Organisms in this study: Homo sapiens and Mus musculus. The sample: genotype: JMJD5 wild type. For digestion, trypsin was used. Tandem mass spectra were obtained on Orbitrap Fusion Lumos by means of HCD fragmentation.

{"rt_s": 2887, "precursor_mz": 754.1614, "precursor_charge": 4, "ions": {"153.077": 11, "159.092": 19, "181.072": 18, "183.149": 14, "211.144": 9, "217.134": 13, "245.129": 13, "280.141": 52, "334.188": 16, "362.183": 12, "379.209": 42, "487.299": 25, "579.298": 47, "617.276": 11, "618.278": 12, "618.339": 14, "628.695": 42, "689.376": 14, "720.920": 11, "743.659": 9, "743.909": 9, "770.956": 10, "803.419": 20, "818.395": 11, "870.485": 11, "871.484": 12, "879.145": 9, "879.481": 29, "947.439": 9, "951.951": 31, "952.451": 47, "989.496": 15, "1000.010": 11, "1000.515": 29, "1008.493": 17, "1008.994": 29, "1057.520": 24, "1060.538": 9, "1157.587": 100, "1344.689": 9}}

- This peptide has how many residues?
  27 residues long.

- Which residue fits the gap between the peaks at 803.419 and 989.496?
  Spacing 186.077 -> tryptophan (W), residue mass 186.079.

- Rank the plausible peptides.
  [+43.0058]-HVVPLANLKPVTQVMSVPAWNAMPSRK
Estimated confidence: 85%
Alternative assignments: other [15%]

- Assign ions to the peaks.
  153.08: a1
159.09: imm W
181.07: b1
183.15: int. PL-CO
211.14: int. PL
280.14: b2
379.21: b3
487.30: y4
579.30: y10++
618.34: y5
689.38: y6
720.92: b13++
803.42: y7
870.49: b8-NH3
871.48: b8-NH3 iso1
879.15: y24+++
989.50: y8
1000.01: y18++
1060.54: y9
1157.59: y10